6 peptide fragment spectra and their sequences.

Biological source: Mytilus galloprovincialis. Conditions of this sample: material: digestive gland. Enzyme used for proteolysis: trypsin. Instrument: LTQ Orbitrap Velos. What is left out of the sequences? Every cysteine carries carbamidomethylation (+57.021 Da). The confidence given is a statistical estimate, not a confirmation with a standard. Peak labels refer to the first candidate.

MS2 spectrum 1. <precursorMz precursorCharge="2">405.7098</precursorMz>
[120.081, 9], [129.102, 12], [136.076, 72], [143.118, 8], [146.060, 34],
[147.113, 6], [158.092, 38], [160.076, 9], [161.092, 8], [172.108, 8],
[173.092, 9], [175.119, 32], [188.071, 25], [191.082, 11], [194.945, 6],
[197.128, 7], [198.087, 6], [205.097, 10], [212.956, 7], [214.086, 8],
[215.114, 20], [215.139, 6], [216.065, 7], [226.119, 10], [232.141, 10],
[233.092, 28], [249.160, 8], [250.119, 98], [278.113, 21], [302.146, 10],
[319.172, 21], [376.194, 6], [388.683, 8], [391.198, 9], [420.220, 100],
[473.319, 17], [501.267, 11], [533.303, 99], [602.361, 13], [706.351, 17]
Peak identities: 175.119 is y1 +R; 232.141 is y2 +G; 319.172 is y3 +S; 420.220 is y4 +T; 533.303 is y5 +I; 278.113 is b2 +NY; 391.198 is b3 +I; 158.092 is y1-NH3; 215.114 is y2-NH3; 302.146 is y3-NH3; 250.119 is a2; 197.128 is internal IT-H2O; 215.139 is internal IT; 136.076 is imm Y
First choice: NYITSGR (near certain, 98%)
Chemical formula: C34H55N11O12
Monoisotopic mass: 809.4032 Da
Order taken from the database: N1-Y2

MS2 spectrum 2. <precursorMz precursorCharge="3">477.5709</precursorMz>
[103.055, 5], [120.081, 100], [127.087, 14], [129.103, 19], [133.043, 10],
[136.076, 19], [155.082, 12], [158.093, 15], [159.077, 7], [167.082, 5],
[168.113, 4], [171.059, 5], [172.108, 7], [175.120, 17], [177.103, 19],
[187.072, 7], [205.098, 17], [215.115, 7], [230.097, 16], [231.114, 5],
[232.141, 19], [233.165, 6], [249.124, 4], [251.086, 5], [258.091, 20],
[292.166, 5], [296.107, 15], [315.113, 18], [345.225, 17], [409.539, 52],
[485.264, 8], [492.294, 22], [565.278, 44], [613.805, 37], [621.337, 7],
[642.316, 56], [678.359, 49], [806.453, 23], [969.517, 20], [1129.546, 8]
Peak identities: 175.120 is y1 +R; 232.141 is y2 +G; 345.225 is y3 +L; 492.294 is y4 +F; 621.337 is y5 +E; 678.359 is y6 +G; 806.453 is y7 +K; 969.517 is y8 +Y; 485.264 is y8++; 1129.546 is y9 +C; 565.278 is y9++; 613.805 is y10++ +P; 409.539 is y10+++; 642.316 is y11++ +G; 205.098 is b2 +FG; 158.093 is y1-NH3; 215.115 is y2-NH3; 177.103 is a2; 127.087 is internal GP-CO; 155.082 is internal GP; 159.077 is internal GE-CO; 187.072 is internal GE; 230.097 is internal PC-CO; 258.091 is internal PC; 292.166 is internal YK; 315.113 is internal GPC; 120.081 is imm F; 133.043 is imm C(cam); 136.076 is imm Y
First choice: FGPCYKGEFLGR (near certain, 99%)
Chemical formula: C66H95N17O17S
Monoisotopic mass: 1429.6813 Da
Order taken from the database: none

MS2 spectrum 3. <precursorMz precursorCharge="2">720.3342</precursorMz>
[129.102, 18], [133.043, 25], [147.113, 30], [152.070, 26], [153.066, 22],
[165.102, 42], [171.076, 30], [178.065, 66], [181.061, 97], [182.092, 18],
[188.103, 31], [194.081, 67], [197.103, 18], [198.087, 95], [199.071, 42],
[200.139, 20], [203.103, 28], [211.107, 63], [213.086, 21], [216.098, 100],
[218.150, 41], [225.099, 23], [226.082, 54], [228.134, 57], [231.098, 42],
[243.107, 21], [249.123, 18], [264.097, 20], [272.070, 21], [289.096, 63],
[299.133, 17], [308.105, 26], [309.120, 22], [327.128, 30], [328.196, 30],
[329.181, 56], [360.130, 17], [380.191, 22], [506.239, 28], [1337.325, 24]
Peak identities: 147.113 is y1 +K; 218.150 is y2 +A; 506.239 is y4 +CQ; 228.134 is b2 +VQ; 129.102 is y1-H2O; 328.196 is y3-H2O; 329.181 is y3-NH3; 211.107 is b2-NH3; 200.139 is a2; 133.043 is imm C(cam)
First choice: VQNTNTEFCQAK (very likely, 90%)
Chemical formula: C59H94N18O22S
Monoisotopic mass: 1438.6511 Da
Order taken from the database: V1-Q2, N3-F8, C9-Q10

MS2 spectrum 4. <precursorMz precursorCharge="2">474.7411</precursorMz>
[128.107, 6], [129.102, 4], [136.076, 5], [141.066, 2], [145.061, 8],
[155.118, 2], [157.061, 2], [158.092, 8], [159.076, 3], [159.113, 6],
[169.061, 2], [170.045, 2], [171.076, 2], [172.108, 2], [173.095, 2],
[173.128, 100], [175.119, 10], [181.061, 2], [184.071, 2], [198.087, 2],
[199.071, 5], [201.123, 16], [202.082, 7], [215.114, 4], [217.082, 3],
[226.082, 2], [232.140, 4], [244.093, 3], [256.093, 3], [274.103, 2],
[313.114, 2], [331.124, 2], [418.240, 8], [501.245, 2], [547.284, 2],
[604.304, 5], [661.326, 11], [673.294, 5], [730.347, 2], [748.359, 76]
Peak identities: 175.119 is y1 +R; 232.140 is y2 +G; 418.240 is y4 +SV; 547.284 is y5 +E; 604.304 is y6 +G; 661.326 is y7 +G; 748.359 is y8 +S; 201.123 is b2 +TV; 158.092 is y1-NH3; 215.114 is y2-NH3; 730.347 is y8-H2O; 173.128 is a2; 145.061 is internal SG; 184.071 is internal SGG-H2O; 199.071 is internal ES-H2O; 202.082 is internal SGG; 217.082 is internal ES; 226.082 is internal GGE-H2O; 244.093 is internal GGE; 256.093 is internal GES-H2O; 274.103 is internal GES; 331.124 is internal SGGE
First choice: TVSGGESVGR (near certain, 99%)
Chemical formula: C37H65N13O16
Monoisotopic mass: 947.4672 Da
Order taken from the database: T1-V2, S7-V8

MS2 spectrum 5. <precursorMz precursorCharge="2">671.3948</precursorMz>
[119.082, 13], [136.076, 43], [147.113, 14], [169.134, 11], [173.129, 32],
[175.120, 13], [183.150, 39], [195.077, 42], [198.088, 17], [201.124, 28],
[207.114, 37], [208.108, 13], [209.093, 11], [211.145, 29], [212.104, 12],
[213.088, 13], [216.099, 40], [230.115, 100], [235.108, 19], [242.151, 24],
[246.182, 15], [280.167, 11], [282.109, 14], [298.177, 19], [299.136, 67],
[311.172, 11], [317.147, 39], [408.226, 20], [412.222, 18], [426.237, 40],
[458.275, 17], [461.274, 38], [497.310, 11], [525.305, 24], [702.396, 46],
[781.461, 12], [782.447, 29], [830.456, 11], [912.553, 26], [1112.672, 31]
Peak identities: 147.113 is y1 +K; 246.182 is y2 +V; 461.274 is y4 +SQ; 912.553 is y8; 1112.672 is y10 +SI; 230.115 is b2 +TQ; 317.147 is b3 +S; 781.461 is y7-H2O; 782.447 is y7-NH3; 212.104 is b2-H2O; 213.088 is b2-NH3; 299.136 is b3-H2O; 412.222 is b4-H2O; 525.305 is b5-H2O; 173.129 is internal SI-CO; 183.150 is internal PL-CO; 198.088 is internal QS-H2O; 201.124 is internal SI; 211.145 is internal PL; 216.099 is internal QS; 242.151 is internal LQ; 280.167 is internal PLS-H2O; 298.177 is internal PLS; 426.237 is internal QPLS
First choice: TQSILQPLSQVK (near certain, 99%)
Chemical formula: C59H104N16O19
Monoisotopic mass: 1340.7664 Da
Order taken from the database: T1-Q2, L5-L8, S9-Q10

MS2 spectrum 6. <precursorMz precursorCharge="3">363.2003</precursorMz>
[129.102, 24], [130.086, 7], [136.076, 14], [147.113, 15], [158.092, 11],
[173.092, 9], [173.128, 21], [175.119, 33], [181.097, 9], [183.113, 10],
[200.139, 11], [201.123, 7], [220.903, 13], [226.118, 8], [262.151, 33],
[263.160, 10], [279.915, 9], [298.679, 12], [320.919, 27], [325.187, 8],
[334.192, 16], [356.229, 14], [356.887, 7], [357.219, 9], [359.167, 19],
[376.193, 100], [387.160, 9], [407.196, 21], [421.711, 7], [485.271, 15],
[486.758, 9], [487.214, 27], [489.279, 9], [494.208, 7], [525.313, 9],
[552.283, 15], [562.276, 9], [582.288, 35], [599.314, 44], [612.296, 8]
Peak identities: 175.119 is y1 +R; 262.151 is y2 +S; 376.193 is y3 +N; 489.279 is y4 +I; 356.229 is b3 +KNI; 485.271 is b4 +E; 599.314 is b5 +N; 158.092 is y1-NH3; 359.167 is y3-NH3; 226.118 is b2-NH3; 582.288 is b5-NH3
First choice: KNIENINSR (near certain, 99%)
Chemical formula: C44H78N16O16
Monoisotopic mass: 1086.5782 Da
Order taken from the database: K1-I3